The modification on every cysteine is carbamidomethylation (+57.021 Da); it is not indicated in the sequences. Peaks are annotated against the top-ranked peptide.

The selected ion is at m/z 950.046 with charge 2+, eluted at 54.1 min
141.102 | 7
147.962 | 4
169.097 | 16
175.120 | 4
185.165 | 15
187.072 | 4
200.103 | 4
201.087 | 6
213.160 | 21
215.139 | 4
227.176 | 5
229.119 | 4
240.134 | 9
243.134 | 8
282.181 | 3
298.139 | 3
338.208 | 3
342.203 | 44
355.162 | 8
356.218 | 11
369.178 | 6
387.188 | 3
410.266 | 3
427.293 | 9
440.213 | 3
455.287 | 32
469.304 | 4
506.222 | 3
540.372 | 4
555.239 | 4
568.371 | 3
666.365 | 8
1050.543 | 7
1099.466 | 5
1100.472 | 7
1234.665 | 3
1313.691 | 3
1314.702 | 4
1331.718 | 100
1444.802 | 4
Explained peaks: [(175.12, "y1 +R"), (1050.54, "y9"), (1234.67, "y11 +AL"), (1331.72, "y12 +P"), (666.37, "y12 2+"), (1444.80, "y13 +I"), (213.16, "b2 +LV"), (342.20, "b3 +E"), (455.29, "b4 +L"), (568.37, "b5 +I"), (1314.70, "y12-NH3"), (185.17, "a2"), (427.29, "a4"), (540.37, "a5"), (141.10, "internal PA-CO"), (169.10, "internal PA"), (215.14, "internal LT"), (227.18, "internal LI"), (229.12, "internal VE"), (243.13, "internal EL"), (282.18, "internal IPA"), (338.21, "internal ELI-H2O"), (356.22, "internal ELI")]
Putative peptide: LVELIPALTTSEETVKR (90%)
Mods: none | Monoisotopic mass: 1898.0724 Da | Bond coverage: 7 of 16 | Observed mass: 1898.077 Da | Residues the ladder does not order: L1-V2, A7-L8, T9-K16

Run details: This one is from Streptomyces peucetius subsp. caesius. The protein sample was treated with trypsin for digestion. Mass spectrometer Q Exactive HF, fragmentation HCD.